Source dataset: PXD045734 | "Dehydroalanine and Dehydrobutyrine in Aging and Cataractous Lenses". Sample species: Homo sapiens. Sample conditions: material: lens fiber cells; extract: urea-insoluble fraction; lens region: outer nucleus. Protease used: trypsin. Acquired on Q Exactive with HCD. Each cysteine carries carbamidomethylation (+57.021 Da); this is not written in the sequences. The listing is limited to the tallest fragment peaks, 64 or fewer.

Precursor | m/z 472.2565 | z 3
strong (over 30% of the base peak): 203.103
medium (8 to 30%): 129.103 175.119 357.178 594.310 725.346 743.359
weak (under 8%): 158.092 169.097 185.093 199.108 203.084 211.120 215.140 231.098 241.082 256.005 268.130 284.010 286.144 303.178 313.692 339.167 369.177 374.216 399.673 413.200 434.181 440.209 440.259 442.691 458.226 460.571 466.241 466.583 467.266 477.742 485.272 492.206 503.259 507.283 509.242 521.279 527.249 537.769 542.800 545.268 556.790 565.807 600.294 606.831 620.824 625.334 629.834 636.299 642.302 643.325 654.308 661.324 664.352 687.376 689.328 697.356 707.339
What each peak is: 175.119 -> y1 +R, 303.178 -> y2 +Q, 374.216 -> y3 +A, 503.259 -> y4 +E, 661.324 -> y6 +GT, 537.769 -> y9²⁺ +ERQ, 594.310 -> y10²⁺ +L, 313.692 -> b5²⁺, 521.279 -> b9²⁺, 556.790 -> b10²⁺ +A, 620.824 -> b11²⁺ +Q, 158.092 -> y1-NH3, 643.325 -> y6-H2O, 211.120 -> b2-NH3, 466.583 -> precursor-NH3³⁺
Candidate peptides:
1. ARLERQGTEAQR | firm
Modifications: none; Mass error: +2.8 ppm; Intensity explained: 20%; Cleavages seen: 8 of 11; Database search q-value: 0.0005; Protein: Filensin (BFSP1, Q12934); Position in protein: 107-118; Species: Homo sapiens; Observed mass: 1413.748 Da